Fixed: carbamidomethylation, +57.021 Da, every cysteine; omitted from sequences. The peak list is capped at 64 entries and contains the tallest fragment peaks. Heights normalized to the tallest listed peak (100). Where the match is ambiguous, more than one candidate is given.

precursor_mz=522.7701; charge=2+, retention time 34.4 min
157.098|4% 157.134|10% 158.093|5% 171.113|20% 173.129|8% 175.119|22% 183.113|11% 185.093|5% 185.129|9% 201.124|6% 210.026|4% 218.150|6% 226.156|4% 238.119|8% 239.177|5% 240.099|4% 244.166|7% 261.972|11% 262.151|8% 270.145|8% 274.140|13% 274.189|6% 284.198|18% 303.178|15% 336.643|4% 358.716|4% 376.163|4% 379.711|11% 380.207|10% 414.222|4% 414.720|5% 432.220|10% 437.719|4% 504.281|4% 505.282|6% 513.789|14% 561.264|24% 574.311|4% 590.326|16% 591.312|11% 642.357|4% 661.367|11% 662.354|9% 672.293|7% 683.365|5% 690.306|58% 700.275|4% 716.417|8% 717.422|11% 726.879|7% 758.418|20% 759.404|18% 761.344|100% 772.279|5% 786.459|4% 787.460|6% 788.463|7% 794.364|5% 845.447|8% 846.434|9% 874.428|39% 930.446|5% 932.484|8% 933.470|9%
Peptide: GLLAEEEQR
Estimated confidence: very strong
Other contenders: none found
Mods: none; Chemical formula: C43H73N13O17; Calculated mass: 1043.5247 Da; Bonds covered: 7 of 8; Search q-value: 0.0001; From protein: Chloroplast Flu-like protein long form (CHLRE_10g460050v5, Q64FN8); Protein positions: 71-79; Taxon: Chlamydomonas reinhardtii; Order taken from the database: G1-L2
Peak labels: 157.134: internal LA-CO | 158.093: y(1)-NH3 | 171.113: b(2) | 175.119: y(1) | 185.129: internal LA | 284.198: b(3) | 303.178: y(2) | 432.220: y(3) | 437.719: y(7)²⁺ | 561.264: y(4) | 672.293: y(5)-H2O | 690.306: y(5) | 761.344: y(6) | 874.428: y(7)

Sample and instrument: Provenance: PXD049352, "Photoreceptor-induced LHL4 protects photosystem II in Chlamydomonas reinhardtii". Sample from Chlamydomonas reinhardtii. The proteins underwent trypsin digestion. Spectra from Orbitrap Exploris 480.